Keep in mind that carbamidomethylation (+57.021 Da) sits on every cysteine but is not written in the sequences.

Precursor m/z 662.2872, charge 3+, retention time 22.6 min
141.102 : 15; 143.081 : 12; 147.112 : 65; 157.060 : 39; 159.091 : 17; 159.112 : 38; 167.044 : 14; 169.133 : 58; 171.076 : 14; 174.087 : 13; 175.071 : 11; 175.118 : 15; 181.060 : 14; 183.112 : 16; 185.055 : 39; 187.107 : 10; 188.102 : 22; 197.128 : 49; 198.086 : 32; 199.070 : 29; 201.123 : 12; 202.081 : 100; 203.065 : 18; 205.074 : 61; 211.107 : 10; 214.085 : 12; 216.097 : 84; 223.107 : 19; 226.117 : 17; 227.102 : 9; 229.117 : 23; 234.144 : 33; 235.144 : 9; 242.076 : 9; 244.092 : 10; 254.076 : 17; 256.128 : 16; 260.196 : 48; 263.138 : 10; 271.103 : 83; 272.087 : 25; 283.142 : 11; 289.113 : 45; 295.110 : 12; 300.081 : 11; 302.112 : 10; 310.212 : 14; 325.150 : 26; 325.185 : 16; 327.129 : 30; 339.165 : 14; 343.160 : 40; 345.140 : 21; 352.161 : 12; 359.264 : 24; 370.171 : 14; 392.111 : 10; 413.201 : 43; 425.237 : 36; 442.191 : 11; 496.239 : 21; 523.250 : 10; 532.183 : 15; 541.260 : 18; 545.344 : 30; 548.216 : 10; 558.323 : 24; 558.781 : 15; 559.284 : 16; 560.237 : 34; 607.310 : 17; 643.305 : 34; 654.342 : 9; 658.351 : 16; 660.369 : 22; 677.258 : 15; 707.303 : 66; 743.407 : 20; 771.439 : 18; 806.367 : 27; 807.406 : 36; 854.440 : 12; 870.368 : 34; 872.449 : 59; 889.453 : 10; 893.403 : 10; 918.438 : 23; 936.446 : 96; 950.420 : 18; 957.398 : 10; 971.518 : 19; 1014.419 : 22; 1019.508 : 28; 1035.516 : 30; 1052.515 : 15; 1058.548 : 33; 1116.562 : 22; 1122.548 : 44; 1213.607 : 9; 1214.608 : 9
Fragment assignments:
- y1, 147.112
- a2, 188.102
- b2-H2O, 198.086
- b2-NH3, 199.070
- b2, 216.097
- y2, 234.144
- PVL internal, 310.212
- b3-H2O, 327.129
- b3, 345.140
- PVLD internal, 425.237
- b4, 442.191
- b5-H2O, 523.250
- b5, 541.260
- y4, 560.237
- b6, 654.342
- y5, 707.303
- y6, 870.368
- y7, 957.398
- y8, 1014.419
Likeliest peptide: NTEPVLDSDGSYFM[Dioxidation]YSK
Probability: 90%
PTMs: dioxidation on M14
Calculated mass: 1983.8408 Da
Mass error: -0.5 ppm
Share of listed intensity explained: 23%
Backbone bonds with an ion: 12 of 16

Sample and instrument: Organism: Mus musculus. Sample details: genotype: wild type; treatment: anti-MCCA antibody pull-down. The sample was digested using trypsin. Instrument: Q Exactive, HCD.